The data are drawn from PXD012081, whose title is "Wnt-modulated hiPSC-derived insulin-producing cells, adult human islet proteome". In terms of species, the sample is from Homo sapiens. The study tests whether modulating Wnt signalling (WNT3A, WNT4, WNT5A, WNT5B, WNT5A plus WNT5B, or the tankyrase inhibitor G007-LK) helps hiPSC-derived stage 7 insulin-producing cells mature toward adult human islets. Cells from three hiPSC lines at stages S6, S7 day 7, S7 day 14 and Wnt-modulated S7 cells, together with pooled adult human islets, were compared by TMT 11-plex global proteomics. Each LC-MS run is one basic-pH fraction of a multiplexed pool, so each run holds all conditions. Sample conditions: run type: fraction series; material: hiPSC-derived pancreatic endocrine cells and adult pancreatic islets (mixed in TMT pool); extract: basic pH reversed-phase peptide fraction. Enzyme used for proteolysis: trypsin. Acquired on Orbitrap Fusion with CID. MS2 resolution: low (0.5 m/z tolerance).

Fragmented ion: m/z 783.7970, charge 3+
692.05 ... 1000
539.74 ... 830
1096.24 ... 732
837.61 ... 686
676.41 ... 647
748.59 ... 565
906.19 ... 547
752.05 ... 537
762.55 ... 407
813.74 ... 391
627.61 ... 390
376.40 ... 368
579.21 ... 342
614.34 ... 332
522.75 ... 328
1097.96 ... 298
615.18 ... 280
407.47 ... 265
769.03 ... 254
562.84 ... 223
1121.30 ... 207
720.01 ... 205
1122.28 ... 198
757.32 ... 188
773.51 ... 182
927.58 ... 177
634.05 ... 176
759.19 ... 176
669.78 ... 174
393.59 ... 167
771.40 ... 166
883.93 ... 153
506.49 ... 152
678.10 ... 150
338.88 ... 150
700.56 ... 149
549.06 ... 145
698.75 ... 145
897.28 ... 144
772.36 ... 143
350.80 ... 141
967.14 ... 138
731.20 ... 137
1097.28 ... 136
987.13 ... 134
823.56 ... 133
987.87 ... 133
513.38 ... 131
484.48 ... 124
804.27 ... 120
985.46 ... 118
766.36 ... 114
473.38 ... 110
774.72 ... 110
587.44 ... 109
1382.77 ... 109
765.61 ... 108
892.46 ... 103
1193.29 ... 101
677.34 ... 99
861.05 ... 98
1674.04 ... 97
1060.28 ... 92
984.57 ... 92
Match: [+229.1629]-K[+229.1629]IIPTLEEYQHYK[+229.1629], high
PTMs: a TMT 6/10/11-plex tag on the N-terminus, a TMT 6/10/11-plex tag on K1 and a TMT 6/10/11-plex tag on K13; Chemical formula: C102[13C]12H180N21[15N]3O28; Error: -0.9 ppm; Backbone bonds with an ion: 11 of 12; Stretches of unproven order: P4-T5
Assignments:
- 338.88: y3++
- 350.80: b2++
- 376.40: y1
- 407.47: b3++
- 484.48: y5++
- 506.49: b5++
- 513.38: y10+++
- 549.06: y6++
- 562.84: b6++
- 587.44: b1
- 627.61: b7++
- 669.78: y8++
- 676.41: y3
- 677.34: y3 13C
- 692.05: b8++
- 700.56: b2
- 769.03: y10++
- 773.51: b9++
- 813.74: b3
- 837.61: b10++
- 897.28: b11-H2O++
- 906.19: b11++
- 987.87: b12++
- 1382.77: b8
- 1674.04: b10